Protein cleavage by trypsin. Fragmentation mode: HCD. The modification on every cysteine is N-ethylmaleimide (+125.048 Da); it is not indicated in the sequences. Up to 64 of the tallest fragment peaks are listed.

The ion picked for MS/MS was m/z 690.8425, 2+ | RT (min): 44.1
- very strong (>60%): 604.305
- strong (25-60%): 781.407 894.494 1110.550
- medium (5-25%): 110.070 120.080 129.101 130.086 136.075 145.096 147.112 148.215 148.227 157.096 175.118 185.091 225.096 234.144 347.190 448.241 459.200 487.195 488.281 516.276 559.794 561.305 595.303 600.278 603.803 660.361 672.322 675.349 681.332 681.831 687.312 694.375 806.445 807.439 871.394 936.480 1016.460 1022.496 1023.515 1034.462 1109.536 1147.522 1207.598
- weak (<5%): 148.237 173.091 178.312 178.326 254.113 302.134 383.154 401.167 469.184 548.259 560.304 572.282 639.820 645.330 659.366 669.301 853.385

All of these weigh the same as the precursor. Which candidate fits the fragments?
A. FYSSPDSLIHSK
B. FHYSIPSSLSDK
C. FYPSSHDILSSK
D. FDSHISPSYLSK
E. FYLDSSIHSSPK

FDSHISPSYLSK, candidate D.

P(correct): 99%
What each peak is: [(781.407, "y7+"), (894.494, "y8+"), (559.794, "y10++"), (234.144, "y2+"), (487.195, "b4+"), (129.101, "y1-H2O+"), (694.375, "y6+"), (600.278, "b5+"), (147.112, "y1+"), (681.831, "precursor-H2O++"), (516.276, "y9++"), (1034.462, "b9+"), (459.200, "a4+"), (110.070, "immonium H"), (1016.460, "b9-H2O+"), (120.080, "immonium F"), (1147.522, "b10+"), (687.312, "b6+"), (130.086, "y1-NH3+"), (136.075, "immonium Y"), (871.394, "b8+"), (572.282, "a5+"), (469.184, "b4-H2O+"), (669.301, "b6-H2O+"), (853.385, "b8-H2O+")]